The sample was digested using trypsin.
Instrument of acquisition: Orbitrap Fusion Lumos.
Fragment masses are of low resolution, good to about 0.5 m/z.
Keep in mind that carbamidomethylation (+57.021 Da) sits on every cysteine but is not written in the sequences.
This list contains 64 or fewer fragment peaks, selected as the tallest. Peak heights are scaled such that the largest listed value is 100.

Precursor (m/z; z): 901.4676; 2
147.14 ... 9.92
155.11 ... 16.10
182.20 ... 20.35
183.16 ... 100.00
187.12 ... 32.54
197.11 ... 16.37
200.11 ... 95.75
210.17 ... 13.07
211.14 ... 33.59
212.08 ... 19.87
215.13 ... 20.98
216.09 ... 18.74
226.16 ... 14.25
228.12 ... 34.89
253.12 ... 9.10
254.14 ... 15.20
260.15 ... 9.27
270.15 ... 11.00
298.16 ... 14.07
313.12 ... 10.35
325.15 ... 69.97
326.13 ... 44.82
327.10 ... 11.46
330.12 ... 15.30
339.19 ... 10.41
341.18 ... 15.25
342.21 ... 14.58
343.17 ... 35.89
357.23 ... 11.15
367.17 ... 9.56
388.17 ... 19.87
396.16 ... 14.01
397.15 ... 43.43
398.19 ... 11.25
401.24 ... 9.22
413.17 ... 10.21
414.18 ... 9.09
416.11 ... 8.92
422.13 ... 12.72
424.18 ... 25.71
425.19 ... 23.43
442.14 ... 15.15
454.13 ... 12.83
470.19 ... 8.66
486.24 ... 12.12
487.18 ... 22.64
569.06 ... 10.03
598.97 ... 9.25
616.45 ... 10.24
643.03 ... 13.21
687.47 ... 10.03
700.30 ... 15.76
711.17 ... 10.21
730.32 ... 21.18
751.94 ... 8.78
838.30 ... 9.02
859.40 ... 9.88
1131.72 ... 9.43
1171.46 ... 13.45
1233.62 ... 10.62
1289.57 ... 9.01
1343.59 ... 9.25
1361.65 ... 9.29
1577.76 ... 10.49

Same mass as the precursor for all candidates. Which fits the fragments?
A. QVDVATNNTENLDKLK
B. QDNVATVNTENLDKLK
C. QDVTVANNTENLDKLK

Answer: A, QVDVATNNTENLDKLK. Matched b and y ion counts: 10 for A, 6 for B and 7 for C.

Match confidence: 99%
Fragment ions:
147.14,y1
200.11,a2
211.14,b2-NH3
228.12,b2
260.15,y2
325.15,b3-H2O
343.17,b3
388.17,y3
424.18,b4-H2O
442.14,b4
486.24,y4-NH3
616.45,y5
700.30,a7
711.17,b7-NH3
730.32,y6
859.40,y7
1289.57,y11
1343.59,y12-NH3